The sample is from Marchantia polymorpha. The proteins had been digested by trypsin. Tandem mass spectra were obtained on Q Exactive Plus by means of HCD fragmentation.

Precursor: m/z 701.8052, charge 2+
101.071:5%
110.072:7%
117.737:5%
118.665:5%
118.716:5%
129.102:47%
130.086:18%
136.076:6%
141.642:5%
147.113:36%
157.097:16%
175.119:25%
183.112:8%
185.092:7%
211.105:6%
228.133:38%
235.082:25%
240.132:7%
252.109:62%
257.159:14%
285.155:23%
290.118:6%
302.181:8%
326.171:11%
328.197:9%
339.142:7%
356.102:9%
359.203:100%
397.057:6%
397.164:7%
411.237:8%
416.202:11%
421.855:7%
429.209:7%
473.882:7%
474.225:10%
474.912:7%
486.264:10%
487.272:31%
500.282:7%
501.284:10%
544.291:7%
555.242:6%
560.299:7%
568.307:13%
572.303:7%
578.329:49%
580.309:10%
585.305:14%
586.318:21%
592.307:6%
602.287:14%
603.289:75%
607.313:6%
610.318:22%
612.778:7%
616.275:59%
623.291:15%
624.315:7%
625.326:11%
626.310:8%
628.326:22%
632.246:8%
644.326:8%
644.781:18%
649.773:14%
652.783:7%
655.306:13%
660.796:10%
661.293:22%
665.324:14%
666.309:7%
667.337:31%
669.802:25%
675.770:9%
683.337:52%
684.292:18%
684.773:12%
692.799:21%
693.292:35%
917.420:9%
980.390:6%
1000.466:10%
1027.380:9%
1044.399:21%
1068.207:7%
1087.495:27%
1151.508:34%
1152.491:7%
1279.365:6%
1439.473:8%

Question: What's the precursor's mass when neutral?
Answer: In daltons, 1401.596, from (m/z − 1.00728) × 2.

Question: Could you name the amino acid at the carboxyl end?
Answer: That is arginine (R).

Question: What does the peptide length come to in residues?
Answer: Peptide length = 12 residues.

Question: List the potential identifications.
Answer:
* NHSM[Oxidation]NSLEDPSR [confident]

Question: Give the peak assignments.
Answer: immonium H 110.072 | y1 175.119 | b2-NH3 235.082 | b2 252.109 | b3 339.142 | y3 359.203 | y4 474.225 | y11^2+ 644.781 | prec-CH4SO^2+ 669.802 | prec-H2O^2+ 692.799 | prec-NH3^2+ 693.292 | y8 917.420 | y9-CH4SO 1000.466 | b9-NH3 1027.380 | b9 1044.399 | y10-CH4SO 1087.495 | y10 1151.508

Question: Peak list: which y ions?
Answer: y1, y3, y4, y8, y10 and y11.

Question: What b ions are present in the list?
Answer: b2, b3 and b9.